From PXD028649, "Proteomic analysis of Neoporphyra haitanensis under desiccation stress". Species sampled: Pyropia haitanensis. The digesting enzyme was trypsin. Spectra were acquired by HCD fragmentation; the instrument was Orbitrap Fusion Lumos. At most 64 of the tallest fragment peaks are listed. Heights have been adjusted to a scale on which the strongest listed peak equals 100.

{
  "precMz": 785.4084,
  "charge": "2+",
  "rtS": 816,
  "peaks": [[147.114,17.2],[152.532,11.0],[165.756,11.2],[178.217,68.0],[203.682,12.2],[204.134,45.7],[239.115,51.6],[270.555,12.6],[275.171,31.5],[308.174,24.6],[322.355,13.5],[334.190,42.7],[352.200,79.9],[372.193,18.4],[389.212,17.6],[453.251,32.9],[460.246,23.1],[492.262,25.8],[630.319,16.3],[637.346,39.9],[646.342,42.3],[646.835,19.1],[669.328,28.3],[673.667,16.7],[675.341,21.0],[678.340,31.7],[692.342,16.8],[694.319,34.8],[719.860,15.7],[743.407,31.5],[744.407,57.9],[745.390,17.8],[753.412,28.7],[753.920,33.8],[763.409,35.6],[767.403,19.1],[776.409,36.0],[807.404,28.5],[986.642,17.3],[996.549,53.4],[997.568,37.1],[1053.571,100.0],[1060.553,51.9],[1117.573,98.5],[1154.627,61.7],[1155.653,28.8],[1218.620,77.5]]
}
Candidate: LTHTGPGVLSM[Oxidation]ANAGK, probability 0.99
Monoisotopic mass: 1568.7981 Da
Matched intensity: 71%
Backbone bonds with an ion: 11 of 15
Residues whose order the peaks leave open: L1-T2, P6-V8, S10-M11
Explained peaks:
  147.114 y1
  204.134 y2
  239.115 TH internal
  275.171 y3
  334.190 b3-18
  352.200 b3
  372.193 y4-17
  389.212 y4
  453.251 b4
  460.246 y5
  492.262 b5-18
  630.319 y7-64
  646.342 b7-18
  669.328 y14-18^2
  675.341 b14-17^2
  678.340 y14^2
  694.319 y7
  719.860 y15-18^2
  743.407 y8-64
  745.390 b8-18
  753.412 prec-64^2
  753.920 prec-64^2 iso1
  763.409 b8
  776.409 prec-18^2
  807.404 y8
  996.549 y11-64
  1053.571 y12-64
  1060.553 y11
  1117.573 y12
  1218.620 y13